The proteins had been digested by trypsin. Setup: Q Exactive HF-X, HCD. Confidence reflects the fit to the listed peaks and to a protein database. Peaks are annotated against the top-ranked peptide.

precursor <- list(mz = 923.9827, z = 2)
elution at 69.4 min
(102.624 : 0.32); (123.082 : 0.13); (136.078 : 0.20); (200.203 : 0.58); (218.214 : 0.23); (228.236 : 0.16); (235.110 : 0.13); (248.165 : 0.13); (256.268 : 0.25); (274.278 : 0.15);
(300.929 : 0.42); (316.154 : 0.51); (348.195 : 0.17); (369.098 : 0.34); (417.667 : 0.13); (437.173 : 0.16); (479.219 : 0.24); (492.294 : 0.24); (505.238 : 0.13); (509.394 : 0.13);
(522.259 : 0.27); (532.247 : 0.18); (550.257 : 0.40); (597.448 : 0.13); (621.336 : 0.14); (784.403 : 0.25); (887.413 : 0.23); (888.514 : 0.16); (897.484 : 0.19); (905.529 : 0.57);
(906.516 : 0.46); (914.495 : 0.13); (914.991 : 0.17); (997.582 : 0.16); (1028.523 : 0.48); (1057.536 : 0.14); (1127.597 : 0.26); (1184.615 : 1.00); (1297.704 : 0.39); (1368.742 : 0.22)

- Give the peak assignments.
  136.078: imm Y | 235.110: internal-YA | 248.165: y2 | 316.154: b3 | 348.195: internal-IYA | 479.219: b4 | 492.294: y4 | 522.259: a5 | 532.247: b5-H2O | 550.257: b5 | 621.336: y5 | 784.403: y6 | 897.484: y7 | 1028.523: y8 | 1127.597: y9 | 1184.615: y10 | 1297.704: y11 | 1368.742: y12

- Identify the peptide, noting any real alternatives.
  SDIYALGVMLYEMLTK
ID confidence: 0.99

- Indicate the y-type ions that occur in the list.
  y2, y4, y5, y6, y7, y8, y9, y10, y11 and y12.

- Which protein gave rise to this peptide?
  non-specific serine/threonine protein kinase (pknB, A0AB35FYN4, Leuconostoc gelidum), residues 191 to 206; the same sequence is also encoded elsewhere (other genes: 2).